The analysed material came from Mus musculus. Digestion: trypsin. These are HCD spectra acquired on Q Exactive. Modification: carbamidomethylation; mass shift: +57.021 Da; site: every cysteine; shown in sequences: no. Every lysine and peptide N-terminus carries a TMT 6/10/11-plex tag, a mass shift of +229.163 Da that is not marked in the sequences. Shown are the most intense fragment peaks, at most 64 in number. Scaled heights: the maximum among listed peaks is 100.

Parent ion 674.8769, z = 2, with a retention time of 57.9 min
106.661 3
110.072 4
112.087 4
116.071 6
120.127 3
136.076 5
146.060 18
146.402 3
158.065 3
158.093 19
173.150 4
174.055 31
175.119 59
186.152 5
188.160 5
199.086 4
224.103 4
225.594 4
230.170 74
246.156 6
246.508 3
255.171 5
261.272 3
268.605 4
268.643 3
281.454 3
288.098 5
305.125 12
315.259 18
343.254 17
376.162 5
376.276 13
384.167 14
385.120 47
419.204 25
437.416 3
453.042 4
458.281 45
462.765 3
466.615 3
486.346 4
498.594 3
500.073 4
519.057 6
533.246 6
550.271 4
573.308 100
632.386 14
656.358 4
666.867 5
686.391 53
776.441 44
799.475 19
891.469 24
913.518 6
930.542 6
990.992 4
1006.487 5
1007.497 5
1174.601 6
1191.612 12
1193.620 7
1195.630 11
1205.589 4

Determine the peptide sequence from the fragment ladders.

The neutral mass of the precursor (m/z 674.8769, 2+) is 1347.739 Da.

y ladder as read from the C-terminus, with water plus a proton (19.018) as the base:
y1 175.119: +156.101 = R
y2 246.156: +71.037 = A
y ion 550.271: +304.115 = a stretch that the mass alone does not identify
y ion 776.441: +226.170 = possibly L/I + L/I
y ion 891.469: +115.028 = D
y ion 1006.487: +115.018 = D
Spacing between the final y ion and MH+: 342.26 = L/I with the terminal +229.16

From a start of one proton (1.007), the b ions read from the N-terminal end:
b1 343.254: +342.247 = L/I with the terminal +229.16
b2 458.281: +115.027 = D
b3 573.308: +115.027 = D
b4 686.391: +113.083 = L/I
b5 799.475: +113.084 = L/I
b6 913.518: +114.043 = N
How far from the last b ion to MH+ minus water? 417.22 = a stretch that the mass alone does not identify

From b 913.518, y 246.156 and the neutral mass: 190.08 = W(+3.99)

Sequence matched: LDDLINW(kyn)AR (theoretical mass 1347.735 Da). Telling L from I takes more than these masses.

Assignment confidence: fairly confident
Identified fragments:
  112.087 immonium R-NH3
  158.093 y1-NH3
  175.119 y1
  230.170 tag ion
  246.156 y2
  305.125 int(NW(kyn))
  315.259 a1
  343.254 b1
  376.162 int(NW(kyn)A)
  419.204 y3-NH3
  458.281 b2
  533.246 y4-NH3
  550.271 y4
  573.308 b3
  686.391 b4
  776.441 y6
  799.475 b5
  891.469 y7
  913.518 b6
  1006.487 y8
  1007.497 y8 isotope